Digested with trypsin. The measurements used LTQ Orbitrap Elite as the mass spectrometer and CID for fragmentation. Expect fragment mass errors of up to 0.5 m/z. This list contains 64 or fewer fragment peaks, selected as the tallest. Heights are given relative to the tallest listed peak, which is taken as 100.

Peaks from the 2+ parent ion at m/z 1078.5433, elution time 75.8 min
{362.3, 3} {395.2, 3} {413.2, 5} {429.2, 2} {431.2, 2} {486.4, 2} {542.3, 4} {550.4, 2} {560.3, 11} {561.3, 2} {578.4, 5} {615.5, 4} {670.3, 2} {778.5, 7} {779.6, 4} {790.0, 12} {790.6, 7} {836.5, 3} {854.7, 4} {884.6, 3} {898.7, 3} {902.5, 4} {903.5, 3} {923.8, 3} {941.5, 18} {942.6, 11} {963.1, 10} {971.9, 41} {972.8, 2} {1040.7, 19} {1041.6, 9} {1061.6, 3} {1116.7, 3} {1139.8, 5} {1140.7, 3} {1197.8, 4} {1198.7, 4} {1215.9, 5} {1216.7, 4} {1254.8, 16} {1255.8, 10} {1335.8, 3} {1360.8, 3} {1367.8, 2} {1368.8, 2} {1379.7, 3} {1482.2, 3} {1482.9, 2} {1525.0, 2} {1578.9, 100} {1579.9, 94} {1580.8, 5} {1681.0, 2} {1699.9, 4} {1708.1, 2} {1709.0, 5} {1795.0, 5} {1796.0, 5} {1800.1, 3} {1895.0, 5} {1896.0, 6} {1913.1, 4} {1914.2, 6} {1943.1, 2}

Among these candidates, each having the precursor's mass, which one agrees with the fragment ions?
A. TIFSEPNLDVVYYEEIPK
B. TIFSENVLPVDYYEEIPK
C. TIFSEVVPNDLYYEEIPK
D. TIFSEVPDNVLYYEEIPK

Answer: A, TIFSEPNLDVVYYEEIPK. Count the b and y ions that match: 22 for A, 15 for B, 15 for C and 15 for D.

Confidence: 99%
Ions assigned: 486.4 is y4 | 615.5 is y5 | 778.5 is y6 | 941.5 is y7 | 1040.7 is y8 | 1139.8 is y9 | 1254.8 is y10 | 1367.8 is y11 | 1578.9 is y13 | 790.0 is y13²⁺ | 1708.1 is y14 | 854.7 is y14²⁺ | 1795.0 is y15 | 971.9 is y16²⁺ | 362.3 is b3 | 578.4 is b5 | 902.5 is b8 | 1116.7 is b10 | 1215.9 is b11 | 1800.1 is b15 | 1913.1 is b16 | 560.3 is b5-H2O | 884.6 is b8-H2O | 1197.8 is b11-H2O | 1360.8 is b12-H2O | 1895.0 is b16-H2O | 550.4 is a5 | 561.3 is b5-H2O+i | 779.6 is y6+i | 903.5 is b8+i | 942.6 is y7+i | 1041.6 is y8+i | 1140.7 is y9+i | 1216.7 is b11+i | 1255.8 is y10+i | 1579.9 is y13+i | 1796.0 is y15+i